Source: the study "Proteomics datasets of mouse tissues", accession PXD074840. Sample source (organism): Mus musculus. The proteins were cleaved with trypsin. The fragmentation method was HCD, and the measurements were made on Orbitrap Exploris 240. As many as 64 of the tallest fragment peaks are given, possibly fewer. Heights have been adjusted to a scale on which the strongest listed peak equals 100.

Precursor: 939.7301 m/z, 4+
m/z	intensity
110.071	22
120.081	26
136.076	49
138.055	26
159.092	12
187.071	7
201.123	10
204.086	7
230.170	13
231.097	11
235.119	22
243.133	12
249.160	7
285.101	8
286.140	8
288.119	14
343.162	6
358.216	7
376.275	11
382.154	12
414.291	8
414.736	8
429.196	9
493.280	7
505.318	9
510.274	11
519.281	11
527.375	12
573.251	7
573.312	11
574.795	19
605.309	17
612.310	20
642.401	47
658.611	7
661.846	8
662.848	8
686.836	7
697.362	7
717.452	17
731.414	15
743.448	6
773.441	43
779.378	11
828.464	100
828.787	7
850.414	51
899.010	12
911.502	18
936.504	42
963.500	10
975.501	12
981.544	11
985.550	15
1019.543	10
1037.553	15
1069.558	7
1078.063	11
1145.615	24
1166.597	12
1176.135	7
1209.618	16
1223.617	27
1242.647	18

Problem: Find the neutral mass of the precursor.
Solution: Take the m/z, subtract 1.00728, multiply what remains by 4, and you get 3754.891 Da.

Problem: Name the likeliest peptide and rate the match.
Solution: (tmt)-AIIDMYTEGVADLEIMILYYPHM(ox)PPEEK(tmt)
Conf.: confident, 99%

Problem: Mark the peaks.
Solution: 828.464 -> y5 | 136.076 -> immonium Y | 642.401 -> b4 | 773.441 -> b5 | 936.504 -> b6 | 1223.617 -> b9 | 1145.615 -> y8-CH4SO | 235.119 -> int(PH) | 110.071 -> immonium H | 911.502 -> y6-CH4SO | 605.309 -> y8 2+ | 1209.618 -> y8 | 731.414 -> y4 | 1037.553 -> b7 | 288.119 -> int(TEG) | 230.170 -> cleaved tag | 243.133 -> int(LE) | 527.375 -> b3 | 975.501 -> y6 | 1166.597 -> b8 | 382.154 -> int(PHM(ox)) | 573.312 -> y8-CH4SO 2+ | 376.275 -> y1 | 231.097 -> int(TE) | 1019.543 -> b7-H2O | 429.196 -> int(ADLE) | 505.318 -> y2 | 414.291 -> b2 | 285.101 -> int(HM(ox)) | 414.736 -> y5 2+ | 286.140 -> int(EGV) | 187.071 -> int(EG) | 686.836 -> y9 2+ | 358.216 -> int(IMI) | 343.162 -> int(GVAD)

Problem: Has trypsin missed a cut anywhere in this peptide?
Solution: There are none.

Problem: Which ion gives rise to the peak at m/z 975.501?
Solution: The peak at m/z 975.501 comes from y6, that is, the last 6 residues (MPPEEK), charge 1+.

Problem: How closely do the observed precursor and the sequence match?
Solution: The theoretical m/z is 939.7311, which gives an error of -1.1 ppm.

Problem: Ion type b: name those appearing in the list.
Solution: b2, b3, b4, b5, b6, b7, b8 and b9.